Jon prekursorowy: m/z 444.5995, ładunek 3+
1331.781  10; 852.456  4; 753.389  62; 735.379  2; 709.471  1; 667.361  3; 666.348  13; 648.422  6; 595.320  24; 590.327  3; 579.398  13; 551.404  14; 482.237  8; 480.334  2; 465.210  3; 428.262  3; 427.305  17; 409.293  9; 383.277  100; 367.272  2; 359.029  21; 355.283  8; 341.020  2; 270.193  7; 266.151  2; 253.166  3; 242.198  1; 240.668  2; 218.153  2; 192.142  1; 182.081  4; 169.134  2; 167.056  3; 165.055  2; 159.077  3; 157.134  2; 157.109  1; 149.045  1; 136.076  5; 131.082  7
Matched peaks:
182.08 → y1
482.24 → y4
595.32 → y5
753.39 → y7
852.46 → y8
270.19 → b2
383.28 → b3
192.14 → b3^2
480.33 → b4
240.67 → b4^2
579.40 → b5
465.21 → y4-NH3
735.38 → y7-H2O
253.17 → b2-NH3
648.42 → b6-H2O
242.20 → a2
355.28 → a3
551.40 → a5
1331.78 → parent
131.08 → SA-CO internal
159.08 → SA internal
428.26 → SAIR internal
136.08 → immonium Y
Best match: RILPVSAIRSGY, probability 99%
Theoretical neutral mass: 1330.7721 Da
Precursor mass error: +3.4 ppm
Intensity explained: 77%
From protein: 1-phosphatidylinositol 4,5-bisphosphate phosphodiesterase beta-3 (PLCB3, Q01970)
Neutral mass: 1330.777 Da
Residues the ladder does not order: R1-I2, S6-A7, R9-G11

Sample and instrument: The sample analysed here came from Homo sapiens. Experimental condition: extract: MHC class I immunoprecipitated peptides. Was there a digestion step? No, the peptides were measured without protease treatment. Analysis was carried out on orbitrap.